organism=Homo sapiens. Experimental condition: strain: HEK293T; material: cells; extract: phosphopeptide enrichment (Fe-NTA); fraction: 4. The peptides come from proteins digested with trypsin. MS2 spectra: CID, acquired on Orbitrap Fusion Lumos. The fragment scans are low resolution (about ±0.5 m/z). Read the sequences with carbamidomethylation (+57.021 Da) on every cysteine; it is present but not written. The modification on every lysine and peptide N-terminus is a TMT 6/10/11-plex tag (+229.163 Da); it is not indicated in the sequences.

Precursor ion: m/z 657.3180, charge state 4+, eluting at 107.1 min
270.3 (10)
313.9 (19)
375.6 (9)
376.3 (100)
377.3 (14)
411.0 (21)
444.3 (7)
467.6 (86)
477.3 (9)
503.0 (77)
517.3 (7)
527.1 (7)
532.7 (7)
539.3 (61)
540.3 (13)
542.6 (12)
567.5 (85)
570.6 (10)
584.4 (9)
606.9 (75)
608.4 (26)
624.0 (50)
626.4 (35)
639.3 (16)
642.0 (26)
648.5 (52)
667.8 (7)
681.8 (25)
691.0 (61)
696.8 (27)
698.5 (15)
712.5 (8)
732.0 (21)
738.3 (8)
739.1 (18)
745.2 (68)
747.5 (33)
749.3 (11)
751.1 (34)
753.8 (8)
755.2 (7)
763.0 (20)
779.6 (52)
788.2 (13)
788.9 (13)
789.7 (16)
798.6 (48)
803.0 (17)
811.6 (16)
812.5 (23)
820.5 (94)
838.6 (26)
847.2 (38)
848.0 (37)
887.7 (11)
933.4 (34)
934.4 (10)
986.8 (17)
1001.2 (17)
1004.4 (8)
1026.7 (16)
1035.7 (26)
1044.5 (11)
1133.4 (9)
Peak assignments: {"y1 +K": 376.3, "y2 +Y": 539.3, "y2++": 270.3, "y3 +S": 626.4, "y3++": 313.9, "y4 +E": 755.2, "y9++": 691.0, "y10++ +L": 747.5, "y12++ +AE": 847.2, "b5": 749.3, "b6 +A": 820.5, "b7 +I": 933.4, "b8 +A": 1004.4, "b9 +E": 1133.4, "b9++": 567.5, "b10++ +L": 624.0, "b12++ +DT": 732.0, "b13++ +L": 788.9, "b16++ +S[+79.9663]EE": 1001.2, "b17++ +S": 1044.5, "y3-H2O": 608.4, "y6-H3PO4++": 477.3, "y8-H3PO4++": 584.4, "y9-H3PO4++": 642.0, "y10-H3PO4++": 698.5, "y11-H3PO4++": 763.0, "y12-H3PO4++": 798.6, "b13-H2O++": 779.6, "b15-H3PO4++": 887.7, "b17-H2O++": 1035.7, "b11++ or y9-H2O++": 681.8, "y1 13C": 377.3, "y2 13C": 540.3, "b7 13C": 934.4}
Peptide matches:
1. AAFDDAIAELDTLS[+79.9663]EESYK (fairly high)
2. AAFDDAIAELDT[+79.9663]LSEESYK (very low)
PTMs: phosphorylation on S14 | Chemical formula: C107[13C]8H179N22[15N]2O43P | Monoisotopic mass: 2625.2505 Da | Bonds covered: 12 of 18 | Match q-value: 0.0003 | Source protein: 14-3-3 protein epsilon (YWHAE, P62258) | Residues: 197-215 | Observed mass: 2625.243 Da | Order not shown by the fragments: A1-D5, D11-T12, S14-E15